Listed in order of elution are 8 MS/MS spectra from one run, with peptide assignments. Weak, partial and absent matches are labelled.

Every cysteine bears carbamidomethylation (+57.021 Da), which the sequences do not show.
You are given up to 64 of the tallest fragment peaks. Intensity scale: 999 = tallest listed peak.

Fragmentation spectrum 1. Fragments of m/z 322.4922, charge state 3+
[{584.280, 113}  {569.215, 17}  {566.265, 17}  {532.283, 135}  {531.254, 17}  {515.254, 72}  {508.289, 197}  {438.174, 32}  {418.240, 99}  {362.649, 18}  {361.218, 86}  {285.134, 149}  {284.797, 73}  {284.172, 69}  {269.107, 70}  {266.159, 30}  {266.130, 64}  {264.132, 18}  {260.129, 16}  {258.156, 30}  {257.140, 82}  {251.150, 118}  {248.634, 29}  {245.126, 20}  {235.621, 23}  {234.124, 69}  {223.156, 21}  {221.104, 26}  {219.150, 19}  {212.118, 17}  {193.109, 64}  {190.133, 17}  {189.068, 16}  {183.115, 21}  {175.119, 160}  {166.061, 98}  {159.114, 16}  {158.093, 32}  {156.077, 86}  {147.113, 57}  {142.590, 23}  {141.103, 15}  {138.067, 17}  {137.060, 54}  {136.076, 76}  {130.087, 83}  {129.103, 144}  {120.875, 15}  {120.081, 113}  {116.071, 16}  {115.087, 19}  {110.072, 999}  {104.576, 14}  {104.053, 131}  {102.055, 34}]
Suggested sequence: LHMGGGEHK - probable
Calculated monoisotopic mass: 964.4549 Da
Mass error: -0.1 ppm
Residues the ladder does not order: G6-E7
Assignments: 102.055 -> immonium E, 104.053 -> immonium M, 110.072 -> immonium H, 129.103 -> y1-H2O+, 130.087 -> y1-NH3+, 142.590 -> y2++, 147.113 -> y1+, 189.068 -> internal MG, 223.156 -> a2+, 235.621 -> y4++, 251.150 -> b2+, 264.132 -> y5++, 266.159 -> y2-H2O+, 269.107 -> internal HM, 284.172 -> y2+, 284.797 -> y8+++, 566.265 -> y6-H2O+, 584.280 -> y6+

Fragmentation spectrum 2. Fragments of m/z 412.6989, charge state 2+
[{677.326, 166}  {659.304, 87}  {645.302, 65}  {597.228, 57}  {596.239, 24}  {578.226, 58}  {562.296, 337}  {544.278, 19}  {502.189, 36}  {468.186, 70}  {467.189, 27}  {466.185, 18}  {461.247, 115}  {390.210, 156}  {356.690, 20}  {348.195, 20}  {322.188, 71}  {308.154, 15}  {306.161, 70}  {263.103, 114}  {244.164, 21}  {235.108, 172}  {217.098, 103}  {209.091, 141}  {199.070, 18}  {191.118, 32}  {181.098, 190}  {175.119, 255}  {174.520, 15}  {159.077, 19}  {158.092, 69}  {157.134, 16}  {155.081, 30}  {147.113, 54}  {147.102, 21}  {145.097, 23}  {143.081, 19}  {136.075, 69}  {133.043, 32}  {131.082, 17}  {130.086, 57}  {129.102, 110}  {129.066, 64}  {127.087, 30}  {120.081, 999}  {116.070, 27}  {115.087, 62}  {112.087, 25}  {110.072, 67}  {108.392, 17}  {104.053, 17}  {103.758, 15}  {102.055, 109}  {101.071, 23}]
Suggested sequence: FDTASQR - probable
Calculated monoisotopic mass: 823.3824 Da
Mass error: +1.0 ppm
Residues the ladder does not order: S5-Q6
Assignments: 101.071 -> immonium Q, 112.087 -> immonium R-NH3, 120.081 -> immonium F, 131.082 -> internal AS-CO, 158.092 -> y1-NH3+, 159.077 -> internal AS, 175.119 -> y1+, 235.108 -> a2+, 263.103 -> b2+, 390.210 -> y3+, 461.247 -> y4+, 562.296 -> y5+, 677.326 -> y6+

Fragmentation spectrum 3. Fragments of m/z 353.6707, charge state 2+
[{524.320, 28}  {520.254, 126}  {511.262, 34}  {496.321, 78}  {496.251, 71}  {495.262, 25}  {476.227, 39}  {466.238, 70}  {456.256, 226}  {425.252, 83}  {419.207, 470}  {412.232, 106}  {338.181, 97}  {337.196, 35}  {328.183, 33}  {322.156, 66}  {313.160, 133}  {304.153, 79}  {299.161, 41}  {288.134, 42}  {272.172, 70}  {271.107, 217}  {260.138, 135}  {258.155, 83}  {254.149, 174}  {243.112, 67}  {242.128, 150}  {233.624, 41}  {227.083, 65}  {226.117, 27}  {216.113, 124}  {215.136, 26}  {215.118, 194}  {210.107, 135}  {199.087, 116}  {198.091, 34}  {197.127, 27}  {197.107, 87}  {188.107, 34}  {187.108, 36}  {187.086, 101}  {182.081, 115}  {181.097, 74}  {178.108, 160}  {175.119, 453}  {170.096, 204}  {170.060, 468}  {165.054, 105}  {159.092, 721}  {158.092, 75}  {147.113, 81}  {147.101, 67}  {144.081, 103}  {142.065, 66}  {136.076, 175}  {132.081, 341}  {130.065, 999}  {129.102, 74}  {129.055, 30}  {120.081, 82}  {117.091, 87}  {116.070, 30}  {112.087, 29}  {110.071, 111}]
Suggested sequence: unknown

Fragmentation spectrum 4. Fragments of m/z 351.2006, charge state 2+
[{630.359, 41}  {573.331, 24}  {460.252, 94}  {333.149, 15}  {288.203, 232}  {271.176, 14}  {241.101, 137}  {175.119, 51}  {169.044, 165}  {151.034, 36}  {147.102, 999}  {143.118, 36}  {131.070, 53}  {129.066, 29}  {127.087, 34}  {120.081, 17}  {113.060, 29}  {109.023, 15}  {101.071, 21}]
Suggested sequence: AGLGDLR - probable
Calculated monoisotopic mass: 700.3868 Da
Mass error: -0.2 ppm
Residues the ladder does not order: G4-D5
Assignments: 101.071 -> a2+, 129.066 -> b2+, 175.119 -> y1+, 271.176 -> y2-NH3+, 288.203 -> y2+, 460.252 -> y4+, 573.331 -> y5+, 630.359 -> y6+

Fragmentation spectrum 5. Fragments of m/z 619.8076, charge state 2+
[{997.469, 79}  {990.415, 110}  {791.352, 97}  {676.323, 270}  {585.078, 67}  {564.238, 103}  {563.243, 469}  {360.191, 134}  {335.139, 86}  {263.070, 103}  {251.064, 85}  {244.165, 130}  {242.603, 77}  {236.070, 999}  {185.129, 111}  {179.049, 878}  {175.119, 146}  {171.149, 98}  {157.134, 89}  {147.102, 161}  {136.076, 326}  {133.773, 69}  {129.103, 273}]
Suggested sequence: unknown

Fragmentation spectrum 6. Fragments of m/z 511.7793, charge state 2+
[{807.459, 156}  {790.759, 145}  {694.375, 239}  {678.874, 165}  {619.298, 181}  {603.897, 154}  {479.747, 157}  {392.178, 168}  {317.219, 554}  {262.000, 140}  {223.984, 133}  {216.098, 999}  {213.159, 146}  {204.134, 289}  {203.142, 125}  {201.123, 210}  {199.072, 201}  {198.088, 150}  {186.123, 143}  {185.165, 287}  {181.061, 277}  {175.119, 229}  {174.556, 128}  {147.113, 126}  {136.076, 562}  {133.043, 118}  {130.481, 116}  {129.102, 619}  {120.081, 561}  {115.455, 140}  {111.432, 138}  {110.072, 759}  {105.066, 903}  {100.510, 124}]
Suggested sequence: SQLDYVLGK - probable
Calculated monoisotopic mass: 1021.5444 Da
Mass error: -0.4 ppm
Residues the ladder does not order: S1-Q2, D4-V6
Assignments: 129.102 -> y1-H2O+, 136.076 -> immonium Y, 147.113 -> y1+, 186.123 -> y2-H2O+, 198.088 -> b2-H2O+, 199.072 -> b2-NH3+, 204.134 -> y2+, 216.098 -> b2+, 317.219 -> y3+, 392.178 -> internal LDY, 694.375 -> y6+, 807.459 -> y7+

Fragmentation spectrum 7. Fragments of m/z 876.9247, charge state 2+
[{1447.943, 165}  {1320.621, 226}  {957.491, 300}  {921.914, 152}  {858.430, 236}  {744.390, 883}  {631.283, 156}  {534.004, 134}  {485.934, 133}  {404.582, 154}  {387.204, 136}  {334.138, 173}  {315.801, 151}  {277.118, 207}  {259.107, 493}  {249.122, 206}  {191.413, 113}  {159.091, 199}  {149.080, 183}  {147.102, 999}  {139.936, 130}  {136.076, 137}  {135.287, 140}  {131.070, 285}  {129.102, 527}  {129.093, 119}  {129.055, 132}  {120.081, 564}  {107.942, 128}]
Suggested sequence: EFGVTDFVNPSQLGDK - probable
Calculated monoisotopic mass: 1751.8366 Da
Mass error: -1.0 ppm
Residues the ladder does not order: E1-F2, T5-F7, P10-K16
Assignments: 120.081 -> immonium F, 129.102 -> y1-H2O+, 249.122 -> a2+, 259.107 -> b2-H2O+, 277.118 -> b2+, 334.138 -> b3+, 631.283 -> b6-H2O+, 744.390 -> y7+, 858.430 -> y8+, 957.491 -> y9+, 1320.621 -> y12+

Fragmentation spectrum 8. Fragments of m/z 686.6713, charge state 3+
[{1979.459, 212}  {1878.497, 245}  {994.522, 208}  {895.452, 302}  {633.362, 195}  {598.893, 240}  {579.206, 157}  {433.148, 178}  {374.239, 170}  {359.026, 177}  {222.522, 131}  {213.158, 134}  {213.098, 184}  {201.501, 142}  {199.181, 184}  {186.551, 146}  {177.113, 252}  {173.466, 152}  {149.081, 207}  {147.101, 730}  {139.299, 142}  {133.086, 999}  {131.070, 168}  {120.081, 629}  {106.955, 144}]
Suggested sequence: WMDYIQNIVDFGTTVQK - probable
Calculated monoisotopic mass: 2056.9928 Da
Mass error: -0.4 ppm
Residues the ladder does not order: W1-D3, Y4-I8, D10-F11, G12-T14, V15-K17
Assignments: 120.081 -> immonium F, 374.239 -> y3+, 433.148 -> b3+, 633.362 -> y6+, 895.452 -> y8+, 994.522 -> y9+

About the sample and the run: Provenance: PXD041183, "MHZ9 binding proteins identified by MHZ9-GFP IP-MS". Sample from Oryza sativa. Seedlings treated with ethylene, proteins extracted in NP-40 IP buffer, GFP-Trap bead immunoprecipitation, elution in SDS loading buffer; LC-MS/MS on a Q Exactive. Sample details: material: etiolated seedlings; treatment: ethylene; dose: 10 μL/L; time: 8 h ethylene, 2-day-old seedlings; extract: GFP-Trap immunoprecipitation. Proteins were digested with trypsin. Spectra from Q Exactive.